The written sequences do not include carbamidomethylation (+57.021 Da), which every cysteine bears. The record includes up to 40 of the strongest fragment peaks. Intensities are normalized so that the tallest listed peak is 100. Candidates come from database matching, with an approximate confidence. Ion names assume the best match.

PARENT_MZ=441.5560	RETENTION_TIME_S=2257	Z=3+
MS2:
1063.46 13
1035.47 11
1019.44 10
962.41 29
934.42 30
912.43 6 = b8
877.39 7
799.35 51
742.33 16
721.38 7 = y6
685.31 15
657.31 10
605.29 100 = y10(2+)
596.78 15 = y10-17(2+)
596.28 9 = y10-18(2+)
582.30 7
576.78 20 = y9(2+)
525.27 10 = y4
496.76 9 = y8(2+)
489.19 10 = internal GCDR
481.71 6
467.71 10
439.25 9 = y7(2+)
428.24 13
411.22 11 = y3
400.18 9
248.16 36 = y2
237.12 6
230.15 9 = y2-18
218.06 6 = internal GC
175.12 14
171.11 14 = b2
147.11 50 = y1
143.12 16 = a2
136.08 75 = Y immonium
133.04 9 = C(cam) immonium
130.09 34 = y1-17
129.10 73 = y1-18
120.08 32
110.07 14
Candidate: LGCDRPVNYTK
ID confidence: high, 99%
PTMs: only the fixed ones | Calculated mass: 1321.6449 Da | Share of listed intensity explained: 64% | Bond coverage: 9 of 10 | Neutral mass: 1321.646 Da | Peptide ends: one end was not made by the enzyme | Residues whose order the peaks leave open: P6-V7

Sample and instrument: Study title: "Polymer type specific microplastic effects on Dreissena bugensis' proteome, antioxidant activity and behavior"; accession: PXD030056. Sample from Dreissena rostriformis bugensis. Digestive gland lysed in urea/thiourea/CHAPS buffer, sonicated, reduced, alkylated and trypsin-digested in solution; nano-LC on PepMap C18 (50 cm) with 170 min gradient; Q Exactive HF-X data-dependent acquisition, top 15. Recorded for this sample: material: digestive gland. Peptides were generated by digestion with trypsin. Instrument of acquisition: Q Exactive HF-X.